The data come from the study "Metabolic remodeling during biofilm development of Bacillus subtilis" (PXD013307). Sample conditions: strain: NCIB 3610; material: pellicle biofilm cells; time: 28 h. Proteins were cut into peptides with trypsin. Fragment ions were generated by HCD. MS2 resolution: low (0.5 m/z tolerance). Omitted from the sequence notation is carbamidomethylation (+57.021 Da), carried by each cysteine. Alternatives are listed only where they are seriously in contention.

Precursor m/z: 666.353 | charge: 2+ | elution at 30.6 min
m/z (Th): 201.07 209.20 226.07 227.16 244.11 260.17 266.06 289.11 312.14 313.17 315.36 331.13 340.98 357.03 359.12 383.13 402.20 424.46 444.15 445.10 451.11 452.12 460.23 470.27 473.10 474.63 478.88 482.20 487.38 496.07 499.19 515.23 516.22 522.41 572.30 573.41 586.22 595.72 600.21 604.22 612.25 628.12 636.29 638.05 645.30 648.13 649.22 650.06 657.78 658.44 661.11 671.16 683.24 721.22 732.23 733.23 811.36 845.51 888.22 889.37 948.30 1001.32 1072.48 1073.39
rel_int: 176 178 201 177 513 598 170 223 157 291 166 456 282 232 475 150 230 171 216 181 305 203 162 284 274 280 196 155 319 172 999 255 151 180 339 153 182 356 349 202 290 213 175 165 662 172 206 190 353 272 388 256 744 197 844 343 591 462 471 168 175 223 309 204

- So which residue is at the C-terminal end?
  The residue is lysine (K).

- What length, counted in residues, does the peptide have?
  12 residues long.

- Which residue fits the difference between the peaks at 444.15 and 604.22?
  Measured gap 160.07 versus residue mass 160.03: a match to cysteine (C) with carbamidomethylation.

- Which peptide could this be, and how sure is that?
  KDDQIAGCIALK 0.99

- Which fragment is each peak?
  {"b2-H2O": 226.07, "b2": 244.11, "y2": 260.17, "y3-H2O": 313.17, "y3 or a3": 331.13, "b3-H2O": 340.98, "b3": 359.12, "y4": 444.15, "b4-NH3": 470.27, "y9²⁺ or b4": 487.38, "a5": 572.30, "y5-H2O": 586.22, "b5": 600.21, "y5": 604.22, "y6": 661.11, "b6": 671.16, "y7": 732.23, "y7 isotope": 733.23, "y8": 845.51, "b8": 888.22, "b8 isotope": 889.37, "b9": 1001.32, "b10": 1072.48, "b10 isotope": 1073.39}

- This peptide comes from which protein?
  Zinc-transporting ATPase (zosA, O31688), residues 452 to 463.

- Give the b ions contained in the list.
  b2, b3, b5, b6, b8, b9 and b10.